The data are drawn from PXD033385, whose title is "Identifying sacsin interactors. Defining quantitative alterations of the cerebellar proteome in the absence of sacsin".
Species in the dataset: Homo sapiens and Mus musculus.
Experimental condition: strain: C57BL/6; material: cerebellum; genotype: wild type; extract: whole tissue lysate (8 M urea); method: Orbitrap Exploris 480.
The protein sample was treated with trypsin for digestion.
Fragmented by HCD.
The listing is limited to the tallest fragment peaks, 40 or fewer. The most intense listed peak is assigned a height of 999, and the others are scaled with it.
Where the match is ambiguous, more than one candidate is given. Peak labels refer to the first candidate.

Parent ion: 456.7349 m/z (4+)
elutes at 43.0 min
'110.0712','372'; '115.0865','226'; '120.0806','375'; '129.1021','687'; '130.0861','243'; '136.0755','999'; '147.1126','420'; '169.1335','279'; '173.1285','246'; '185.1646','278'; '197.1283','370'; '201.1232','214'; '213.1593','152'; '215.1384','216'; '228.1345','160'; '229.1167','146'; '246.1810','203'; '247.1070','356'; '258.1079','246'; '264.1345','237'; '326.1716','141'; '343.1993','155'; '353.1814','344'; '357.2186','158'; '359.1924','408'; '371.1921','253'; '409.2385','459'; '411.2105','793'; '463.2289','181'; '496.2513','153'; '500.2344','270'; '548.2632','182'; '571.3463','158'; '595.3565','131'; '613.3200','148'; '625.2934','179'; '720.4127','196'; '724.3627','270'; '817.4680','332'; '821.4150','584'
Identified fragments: 147.1126 y_1; 359.1924 y_3; 496.2513 y_4; 625.2934 y_5; 724.3627 y_6; 821.4150 y_7; 411.2105 y_7²⁺; 371.1921 b_3; 500.2344 b_4; 613.3200 b_5; 129.1021 y_1-H2O; 130.0861 y_1-NH3; 548.2632 y_9-NH3²⁺; 353.1814 b_3-H2O; 215.1384 a_2; 343.1993 a_3; 169.1335 internal-PV-CO; 185.1646 internal-LV-CO; 197.1283 internal-PV; 201.1232 internal-VE-CO; 213.1593 internal-LV; 228.1345 internal-VQ; 229.1167 internal-VE; 258.1079 internal-QE; 326.1716 internal-PVE; 463.2289 internal-PVEH; 110.0712 Imm-H; 136.0755 Imm-Y
Candidate: ELQELVQYPVEHPDK - 0.99
Chemical formula: C82H126N20O27
Calculated mass: 1822.9101 Da
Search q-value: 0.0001
Protein: Transitional endoplasmic reticulum ATPase (VCP, P55072)
Residues: 488-502
Neutral mass: 1822.910 Da
Order taken from the database: E1-Q3, V6-Y8, P13-D14